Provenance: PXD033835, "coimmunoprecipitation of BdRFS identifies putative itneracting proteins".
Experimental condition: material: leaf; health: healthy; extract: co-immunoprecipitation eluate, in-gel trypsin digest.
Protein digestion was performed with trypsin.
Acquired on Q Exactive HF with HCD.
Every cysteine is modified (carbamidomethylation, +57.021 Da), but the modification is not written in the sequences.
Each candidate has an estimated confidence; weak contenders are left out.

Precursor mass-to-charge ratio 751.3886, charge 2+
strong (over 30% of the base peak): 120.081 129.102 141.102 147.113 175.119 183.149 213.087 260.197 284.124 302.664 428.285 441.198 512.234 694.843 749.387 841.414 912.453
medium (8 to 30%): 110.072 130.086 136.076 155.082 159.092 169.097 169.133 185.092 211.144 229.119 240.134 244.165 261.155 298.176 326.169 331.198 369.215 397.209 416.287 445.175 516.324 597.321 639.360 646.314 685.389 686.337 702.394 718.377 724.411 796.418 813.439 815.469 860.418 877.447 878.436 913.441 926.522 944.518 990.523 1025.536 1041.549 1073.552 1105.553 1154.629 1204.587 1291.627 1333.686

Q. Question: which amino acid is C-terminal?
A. It is lysine (K).

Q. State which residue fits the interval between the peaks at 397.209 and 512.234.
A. The gap is 115.025, which matches aspartate (D), residue mass 115.027.

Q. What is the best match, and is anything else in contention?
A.
1) APDLDIQGM[Oxidation]EGVIK - very high, 99%

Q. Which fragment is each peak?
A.
129.102 y1-H2O+
130.086 y1-NH3+
141.102 a2+
147.113 y1+
169.097 b2+
260.197 y2+
284.124 b3+
326.169 internal PDL
369.215 a4+
397.209 b4+
416.287 y4+
441.198 internal PDLD
512.234 b5+
685.389 y7-CH4SO+
749.387 y7+
860.418 y8-NH3+
877.447 y8+
990.523 y9+
1105.553 y10+
Further peaks fit a co-eluting peptide: IPSMEEIADRVNK/2 at m/z 751.39, with b2+ 211.144, y2+ 261.155, b3+ 298.176, y4+ 516.324, y6+ 702.394, y7+ 815.469, y8+ 944.518, y9+ 1073.552, y11+ 1291.627